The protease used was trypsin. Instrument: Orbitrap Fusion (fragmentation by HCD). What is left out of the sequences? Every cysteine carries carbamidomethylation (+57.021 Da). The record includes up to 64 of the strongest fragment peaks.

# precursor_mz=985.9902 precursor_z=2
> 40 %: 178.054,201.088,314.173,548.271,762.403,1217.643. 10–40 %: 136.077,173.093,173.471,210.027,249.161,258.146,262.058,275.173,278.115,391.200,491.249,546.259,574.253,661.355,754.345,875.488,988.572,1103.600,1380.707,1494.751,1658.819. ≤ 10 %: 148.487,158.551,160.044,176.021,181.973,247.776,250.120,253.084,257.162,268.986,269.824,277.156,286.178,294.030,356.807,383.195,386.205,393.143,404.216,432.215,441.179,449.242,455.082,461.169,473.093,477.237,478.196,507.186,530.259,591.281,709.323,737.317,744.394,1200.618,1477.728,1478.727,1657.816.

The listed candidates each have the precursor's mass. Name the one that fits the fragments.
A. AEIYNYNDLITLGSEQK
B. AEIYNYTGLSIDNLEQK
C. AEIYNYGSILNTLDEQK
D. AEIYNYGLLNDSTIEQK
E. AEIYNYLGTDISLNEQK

A, that is, AEIYNYNDLITLGSEQK.

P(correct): 99%
Matched peaks: 136.077 = immonium Y, 173.093 = a2, 201.088 = b2, 249.161 = int IY-CO, 250.120 = int YN-CO, 257.162 = y2-H2O, 258.146 = y2-NH3, 275.173 = y2, 277.156 = int IY, 278.115 = int YN, 286.178 = a3, 314.173 = b3, 386.205 = y3-H2O, 391.200 = int IYN, 393.143 = int YND, 404.216 = y3, 441.179 = int YNY, 449.242 = a4, 477.237 = b4, 491.249 = y4, 507.186 = int NYND, 530.259 = y5-H2O, 548.271 = y5, 574.253 = b5-NH3, 591.281 = b5, 661.355 = y6, 737.317 = b6-NH3, 744.394 = y7-H2O, 754.345 = b6, 762.403 = y7, 875.488 = y8, 988.572 = y9, 1103.600 = y10, 1200.618 = y11-NH3, 1217.643 = y11, 1380.707 = y12, 1477.728 = y13-NH3, 1478.727 = y13-NH3 isotope, 1494.751 = y13, 1657.816 = y14, 1658.819 = y14 isotope